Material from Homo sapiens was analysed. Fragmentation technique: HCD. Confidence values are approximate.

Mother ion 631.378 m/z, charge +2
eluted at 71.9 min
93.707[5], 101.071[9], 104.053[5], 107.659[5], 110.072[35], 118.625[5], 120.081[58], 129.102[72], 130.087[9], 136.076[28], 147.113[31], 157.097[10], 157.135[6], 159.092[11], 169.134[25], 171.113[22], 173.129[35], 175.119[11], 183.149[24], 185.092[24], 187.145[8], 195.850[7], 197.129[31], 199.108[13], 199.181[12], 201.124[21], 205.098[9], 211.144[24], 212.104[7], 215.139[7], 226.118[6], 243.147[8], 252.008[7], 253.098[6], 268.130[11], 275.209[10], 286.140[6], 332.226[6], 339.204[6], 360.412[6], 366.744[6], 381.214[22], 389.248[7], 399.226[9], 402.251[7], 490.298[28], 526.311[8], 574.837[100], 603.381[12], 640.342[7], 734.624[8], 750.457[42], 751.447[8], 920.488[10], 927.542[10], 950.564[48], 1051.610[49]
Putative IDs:
#1 LPTSIFLTNKK - very strong
Mods: none
Theoretical neutral mass: 1260.7442 Da
Bond coverage: 10 of 10
Residues whose order the peaks leave open: none
Peak assignments: 120.081 imm F, 129.102 y1-H2O, 130.087 y1-NH3, 147.113 y1, 171.113 int PT-CO, 173.129 int SI-CO, 183.149 a2, 187.145 int LT-CO, 197.129 int LT-H2O, 199.108 int PT, 201.124 int SI, 211.144 b2, 215.139 int LT, 243.147 int NK, 268.130 int PTS-H2O, 275.209 y2, 286.140 int PTS, 381.214 b4-H2O, 389.248 y3, 399.226 b4, 490.298 y4, 526.311 y9(2+), 574.837 y10(2+), 603.381 y5, 750.457 y6, 950.564 y8, 1051.610 y9